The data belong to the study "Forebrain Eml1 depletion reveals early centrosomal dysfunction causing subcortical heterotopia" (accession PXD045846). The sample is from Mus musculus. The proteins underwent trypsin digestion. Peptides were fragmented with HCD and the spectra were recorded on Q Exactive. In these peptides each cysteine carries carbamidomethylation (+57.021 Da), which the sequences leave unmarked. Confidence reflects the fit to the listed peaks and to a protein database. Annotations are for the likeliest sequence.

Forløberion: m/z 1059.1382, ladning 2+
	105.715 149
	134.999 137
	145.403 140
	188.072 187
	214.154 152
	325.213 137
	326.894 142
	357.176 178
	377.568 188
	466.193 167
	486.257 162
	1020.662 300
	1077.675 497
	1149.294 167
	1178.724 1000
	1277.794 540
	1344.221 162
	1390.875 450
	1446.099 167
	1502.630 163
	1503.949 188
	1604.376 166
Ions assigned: {"y9": 1020.66, "y10 +G": 1077.68, "y11 +T": 1178.72, "y12 +V": 1277.79, "y13 +L": 1390.88, "y14 +L": 1503.95, "b3 +QLD": 357.18, "a2": 214.15}
Candidate sequences:
1. QLDSGLLLVTGPLVINRVPL: good
Theoretical neutral mass: 2116.2620 Da
Share of listed intensity explained: 60%
Cleavages seen: 7 of 19
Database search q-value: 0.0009
Species: Mus musculus
Order taken from the database: Q1-D3, S4-L6, P12-L20